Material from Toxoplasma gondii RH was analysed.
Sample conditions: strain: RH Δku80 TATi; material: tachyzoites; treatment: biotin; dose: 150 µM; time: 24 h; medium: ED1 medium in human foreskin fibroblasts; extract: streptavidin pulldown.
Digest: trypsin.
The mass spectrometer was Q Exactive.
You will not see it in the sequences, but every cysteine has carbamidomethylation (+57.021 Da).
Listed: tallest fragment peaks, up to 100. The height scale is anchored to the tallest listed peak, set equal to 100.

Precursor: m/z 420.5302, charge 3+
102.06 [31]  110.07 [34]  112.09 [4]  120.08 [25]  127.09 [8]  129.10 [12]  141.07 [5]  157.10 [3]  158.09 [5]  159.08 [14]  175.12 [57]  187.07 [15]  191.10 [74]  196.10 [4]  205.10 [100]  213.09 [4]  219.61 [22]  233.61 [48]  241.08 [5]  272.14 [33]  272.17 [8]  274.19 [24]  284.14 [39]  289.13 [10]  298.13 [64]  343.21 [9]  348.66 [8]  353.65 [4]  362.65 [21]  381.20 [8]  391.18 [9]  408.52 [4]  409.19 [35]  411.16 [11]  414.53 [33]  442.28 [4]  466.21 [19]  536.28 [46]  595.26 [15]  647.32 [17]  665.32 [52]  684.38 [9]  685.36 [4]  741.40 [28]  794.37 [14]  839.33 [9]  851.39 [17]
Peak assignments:
immonium E 102.06
immonium H 110.07
immonium R-NH3 112.09
immonium F 120.08
y1-NH3 158.09
int(GE-CO) 159.08
y1 175.12
int(GE) 187.07
b3-H2O²⁺ 196.10
b3²⁺ 205.10
b4²⁺ 233.61
b2 272.14
y2 274.19
b5-H2O²⁺ 289.13
b5²⁺ 298.13
b6-H2O²⁺ 353.65
b6²⁺ 362.65
a3 381.20
b3-H2O 391.18
b3 409.19
b7-H2O²⁺ 411.16
precursor-H2O³⁺ 414.53
b4 466.21
y4 536.28
b5 595.26
y5-H2O 647.32
y5 665.32
y6 794.37
b7 839.33
y7 851.39
Best hit: RDHGEEDFVR [0.99]
Mods: none | Formula: C52H78N18O19 | Precursor mass error: -0.2 ppm | Intensity explained: 76% | From protein: Heat shock protein 28 (BN1205_033900, B9PSE4) | Position in protein: 28-37 | Protein's organism: Toxoplasma gondii | Neutral mass: 1258.569 Da | Residues whose order the peaks leave open: R1-D2